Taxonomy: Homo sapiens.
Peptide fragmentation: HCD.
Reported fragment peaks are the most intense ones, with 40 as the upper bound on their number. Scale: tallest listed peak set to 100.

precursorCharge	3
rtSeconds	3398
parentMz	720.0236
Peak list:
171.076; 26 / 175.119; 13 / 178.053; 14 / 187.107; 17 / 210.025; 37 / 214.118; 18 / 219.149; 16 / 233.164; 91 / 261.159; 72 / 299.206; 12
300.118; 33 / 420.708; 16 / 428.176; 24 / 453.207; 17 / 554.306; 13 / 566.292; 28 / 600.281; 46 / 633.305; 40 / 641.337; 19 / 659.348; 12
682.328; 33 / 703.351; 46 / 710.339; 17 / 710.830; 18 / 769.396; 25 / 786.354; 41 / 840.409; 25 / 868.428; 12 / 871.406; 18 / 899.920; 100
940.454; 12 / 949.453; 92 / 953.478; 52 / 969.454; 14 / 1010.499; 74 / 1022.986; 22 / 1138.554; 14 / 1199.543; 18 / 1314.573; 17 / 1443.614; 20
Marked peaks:
899.920 y15++
949.453 y16++
233.164 a2+
261.159 b2+
703.351 y5+
600.281 y9++
786.354 y12++
633.305 y16+++
682.328 y17+++
566.292 y4+
840.409 y6+
1022.986 y17++
1443.614 y11+
871.406 y14++
214.118 internal VGG
1199.543 y9+
453.207 y3+
1314.573 y10+
420.708 y6++
969.454 y7+
299.206 internal GIK
940.454 y16-H2O++
Leading candidate: LFVGGIKEDTEEHHLRDY
Posterior probability: 50%
Other possibilities: IFVGGIKEDTEEHHLRDY (confidence 50%)
Precursor neutral mass: 2157.049 Da